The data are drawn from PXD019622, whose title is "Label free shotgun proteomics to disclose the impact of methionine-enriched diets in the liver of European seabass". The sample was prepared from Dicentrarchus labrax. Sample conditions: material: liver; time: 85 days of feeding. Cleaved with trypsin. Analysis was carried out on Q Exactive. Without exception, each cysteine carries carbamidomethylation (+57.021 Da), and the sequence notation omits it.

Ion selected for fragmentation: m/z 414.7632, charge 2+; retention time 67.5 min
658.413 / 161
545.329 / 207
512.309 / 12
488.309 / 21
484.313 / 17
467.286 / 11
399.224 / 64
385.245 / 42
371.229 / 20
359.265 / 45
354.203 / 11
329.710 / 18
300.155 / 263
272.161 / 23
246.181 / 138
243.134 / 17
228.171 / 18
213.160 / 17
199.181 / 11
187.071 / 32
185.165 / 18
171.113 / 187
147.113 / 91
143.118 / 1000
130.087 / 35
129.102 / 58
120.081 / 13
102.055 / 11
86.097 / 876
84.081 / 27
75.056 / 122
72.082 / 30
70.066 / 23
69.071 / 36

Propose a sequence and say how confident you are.
GIIGEIVK, very strong, 99%

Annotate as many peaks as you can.
147.113 y1, 246.181 y2, 359.265 y3, 488.309 y4, 545.329 y5, 658.413 y6, 329.710 y6(2+), 171.113 b2, 129.102 y1-H2O, 130.087 y1-NH3, 228.171 y2-H2O, 143.118 a2, 185.165 int. IV-CO, 187.071 int. GE, 213.160 int. IV, 243.134 int. EI, 300.155 int. IGE, 399.224 int. GEIV, 72.082 imm. V, 84.081 imm. K-NH3, 86.097 imm. L/I, 102.055 imm. E

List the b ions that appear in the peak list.
b2.

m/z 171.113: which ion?
m/z 171.113 represents b2, namely the first 2 residues (GI), charge 1+.